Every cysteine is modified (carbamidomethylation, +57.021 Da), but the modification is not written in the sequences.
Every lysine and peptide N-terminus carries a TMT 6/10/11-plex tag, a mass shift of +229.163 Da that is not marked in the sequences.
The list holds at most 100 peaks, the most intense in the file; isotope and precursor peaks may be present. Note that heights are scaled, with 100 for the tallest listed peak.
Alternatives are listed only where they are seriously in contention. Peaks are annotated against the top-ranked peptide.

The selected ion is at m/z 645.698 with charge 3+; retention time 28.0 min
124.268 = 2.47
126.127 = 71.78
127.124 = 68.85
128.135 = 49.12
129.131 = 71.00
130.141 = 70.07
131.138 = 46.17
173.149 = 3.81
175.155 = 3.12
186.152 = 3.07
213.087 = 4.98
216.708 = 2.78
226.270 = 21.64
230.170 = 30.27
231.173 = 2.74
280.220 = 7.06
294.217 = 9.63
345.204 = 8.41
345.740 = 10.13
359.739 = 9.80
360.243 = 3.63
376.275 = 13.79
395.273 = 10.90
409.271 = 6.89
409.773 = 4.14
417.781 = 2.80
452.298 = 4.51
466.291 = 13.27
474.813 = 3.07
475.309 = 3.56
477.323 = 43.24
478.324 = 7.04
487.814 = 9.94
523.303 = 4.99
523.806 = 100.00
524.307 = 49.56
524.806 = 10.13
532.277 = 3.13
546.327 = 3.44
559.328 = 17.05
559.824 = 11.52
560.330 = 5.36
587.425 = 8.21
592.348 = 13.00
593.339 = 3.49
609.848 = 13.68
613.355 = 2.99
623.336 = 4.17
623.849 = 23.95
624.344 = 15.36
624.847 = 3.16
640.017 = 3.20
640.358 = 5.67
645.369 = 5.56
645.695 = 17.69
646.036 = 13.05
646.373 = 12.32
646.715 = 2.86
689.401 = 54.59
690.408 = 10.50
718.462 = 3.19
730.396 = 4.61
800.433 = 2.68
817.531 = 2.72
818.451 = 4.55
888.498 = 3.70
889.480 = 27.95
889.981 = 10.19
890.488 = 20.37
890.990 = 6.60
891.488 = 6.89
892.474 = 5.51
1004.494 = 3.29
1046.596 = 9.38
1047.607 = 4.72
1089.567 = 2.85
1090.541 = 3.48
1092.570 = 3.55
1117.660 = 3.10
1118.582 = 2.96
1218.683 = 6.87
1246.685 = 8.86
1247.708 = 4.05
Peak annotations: 376.28: y1 | 477.32: y2 | 592.35: y3 | 689.40: y4 | 345.20: y4²⁺ | 818.45: y5 | 889.48: y6 | 1004.49: y7 | 587.43: b1 | 294.22: b1²⁺ | 718.46: b2 | 359.74: b2²⁺ | 817.53: b3 | 409.27: b3²⁺ | 466.29: b4²⁺ | 1046.60: b5 | 523.81: b5²⁺ | 1117.66: b6 | 559.33: b6²⁺ | 1246.69: b7 | 623.85: b7²⁺ | 800.43: y5-H2O | 1218.68: a7 | 640.02: p-NH3³⁺ | 645.70: p³⁺ | 213.09: internal PD | 230.17: cleaved tag | 126.13: reporter | 127.12: reporter | 128.14: reporter | 129.13: reporter | 130.14: reporter | 131.14: reporter | 231.17: cleaved tag 13C | 360.24: b2²⁺ 13C | 409.77: b3²⁺ 13C | 478.32: y2 13C | 524.31: b5²⁺ 13C | 524.81: b5²⁺ 13C2 | 559.82: b6²⁺ 13C | 560.33: b6²⁺ 13C2 | 640.36: p-NH3³⁺ 13C | 690.41: y4 13C | 890.49: y6 13C | 891.49: y6 13C2 | 1047.61: b5 13C
Peptide call: KMVNDAEPDTK
Estimated probability: 0.99
Modified residues: only the fixed ones | Monoisotopic mass: 1934.0751 Da | Bond coverage: 10 of 10 | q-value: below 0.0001 | Species: Homo sapiens | Observed mass: 1934.072 Da

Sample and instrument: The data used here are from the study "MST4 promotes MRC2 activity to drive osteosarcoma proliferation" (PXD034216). Sample origin: Homo sapiens. Sample conditions: strain: SaOS-2; material: osteosarcoma cells; tmt mix: MST4 overexpression and empty vector control, three replicates each. Digestion: trypsin. Precursors were fragmented using HCD; instrument: Orbitrap Fusion.